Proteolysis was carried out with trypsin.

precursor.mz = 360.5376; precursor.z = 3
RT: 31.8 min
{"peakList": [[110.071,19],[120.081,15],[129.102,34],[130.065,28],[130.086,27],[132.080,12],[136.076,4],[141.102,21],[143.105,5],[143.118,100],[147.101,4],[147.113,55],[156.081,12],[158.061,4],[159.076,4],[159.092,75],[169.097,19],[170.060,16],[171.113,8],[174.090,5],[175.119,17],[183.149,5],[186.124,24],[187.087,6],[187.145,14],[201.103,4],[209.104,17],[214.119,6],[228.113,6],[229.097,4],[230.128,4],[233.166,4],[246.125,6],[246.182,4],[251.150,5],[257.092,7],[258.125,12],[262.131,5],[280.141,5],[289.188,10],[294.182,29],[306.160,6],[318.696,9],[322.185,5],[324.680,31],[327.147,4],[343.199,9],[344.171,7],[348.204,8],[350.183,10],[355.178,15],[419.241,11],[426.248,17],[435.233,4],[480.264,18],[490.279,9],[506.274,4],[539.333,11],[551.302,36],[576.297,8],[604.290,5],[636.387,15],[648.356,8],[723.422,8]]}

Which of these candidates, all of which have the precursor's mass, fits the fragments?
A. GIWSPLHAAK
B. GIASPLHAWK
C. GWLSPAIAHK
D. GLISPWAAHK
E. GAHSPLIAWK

It is A, GIWSPLHAAK.

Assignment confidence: near certain, 99%
Explained peaks:
imm H 110.071
y1-H2O 129.102
y1-NH3 130.086
a2 143.118
y1 147.113
imm W 159.092
b2 171.113
int. HAA 280.141
y3 289.188
y6^2+ 318.696
int. PLH 348.204
int. PLHA 419.241
y4 426.248
int. PLHAA 490.279
y5 539.333
y6 636.387
y7 723.422